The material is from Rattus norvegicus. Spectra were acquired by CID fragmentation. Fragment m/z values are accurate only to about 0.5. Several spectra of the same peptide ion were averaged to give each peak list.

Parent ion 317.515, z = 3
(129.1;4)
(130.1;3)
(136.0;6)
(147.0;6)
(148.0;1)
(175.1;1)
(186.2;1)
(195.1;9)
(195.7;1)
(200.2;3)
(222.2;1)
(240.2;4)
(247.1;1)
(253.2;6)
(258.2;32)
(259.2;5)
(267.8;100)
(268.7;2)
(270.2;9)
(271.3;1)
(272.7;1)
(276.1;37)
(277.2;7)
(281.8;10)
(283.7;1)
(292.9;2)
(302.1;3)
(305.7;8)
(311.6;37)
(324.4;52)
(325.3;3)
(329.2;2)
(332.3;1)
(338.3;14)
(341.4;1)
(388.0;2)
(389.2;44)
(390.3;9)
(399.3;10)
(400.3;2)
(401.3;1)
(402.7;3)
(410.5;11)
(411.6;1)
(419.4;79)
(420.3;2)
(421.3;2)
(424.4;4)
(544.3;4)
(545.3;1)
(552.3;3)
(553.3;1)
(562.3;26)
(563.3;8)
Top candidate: IREYLEK
How sure: confident, 99%
PTMs: none
Elemental formula: C43H71N11O13
Matched intensity: 56%
Bonds covered: 6 of 6
Source protein: Keratin, type I cytoskeletal 18 (Krt18, Q5BJY9)
Position in protein: 104-110
Organism: Rattus norvegicus
Assigned peaks:
129.1,y1-H2O
136.0,Imm-Y
147.0,y1
195.1,y3^2+
200.2,b3^2+
253.2,b2-NH3
270.2,b2
276.1,y2
281.8,b4^2+
311.6,precursor-H2O^3+
338.3,b5^2+
389.2,y3
390.3,y3 isotope
399.3,b3
400.3,b3 isotope
402.7,b6^2+
419.4,y6^2+
544.3,b4-H2O
545.3,b4-H2O isotope
552.3,y4
553.3,y4 isotope
562.3,b4
563.3,b4 isotope